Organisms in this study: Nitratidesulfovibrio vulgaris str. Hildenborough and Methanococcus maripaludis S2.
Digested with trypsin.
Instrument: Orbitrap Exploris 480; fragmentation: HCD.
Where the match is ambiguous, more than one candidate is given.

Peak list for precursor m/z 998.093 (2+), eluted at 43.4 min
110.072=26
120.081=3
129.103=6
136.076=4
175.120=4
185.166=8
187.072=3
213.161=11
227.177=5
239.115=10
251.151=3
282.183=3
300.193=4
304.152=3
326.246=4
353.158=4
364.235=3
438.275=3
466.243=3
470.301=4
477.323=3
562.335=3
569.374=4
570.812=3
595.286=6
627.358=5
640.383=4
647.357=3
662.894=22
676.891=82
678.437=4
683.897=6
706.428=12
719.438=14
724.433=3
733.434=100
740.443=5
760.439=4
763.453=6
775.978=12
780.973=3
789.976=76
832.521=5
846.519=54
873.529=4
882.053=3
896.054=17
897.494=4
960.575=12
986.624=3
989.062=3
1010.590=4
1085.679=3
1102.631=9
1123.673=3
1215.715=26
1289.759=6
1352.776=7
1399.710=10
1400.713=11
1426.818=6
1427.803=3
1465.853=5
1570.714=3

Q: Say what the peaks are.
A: {"y3": 304.152, "y12": 1289.759, "y13": 1426.818, "b2": 213.161, "b3": 300.193, "b5": 470.301, "b6": 569.374, "b7": 706.428, "b8": 763.453, "b11": 1102.631, "b12": 1215.715, "b13": 1352.776, "b13 2+": 676.891, "b14": 1465.853, "b14 2+": 733.434, "b15 2+": 789.976, "b16 2+": 846.519, "b17 2+": 896.054, "b18 2+": 960.575, "y2-H2O": 187.072, "b3-H2O": 282.183, "b14-H2O 2+": 724.433, "b15-H2O 2+": 780.973, "a2": 185.166, "a7": 678.437, "LI internal": 227.177, "LH internal": 251.151, "ILV internal": 326.246, "LHL internal": 364.235, "LHLI internal": 477.323, "H immonium": 110.072}

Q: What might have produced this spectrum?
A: VLSLGVHGPLELHLILVEG [0.99]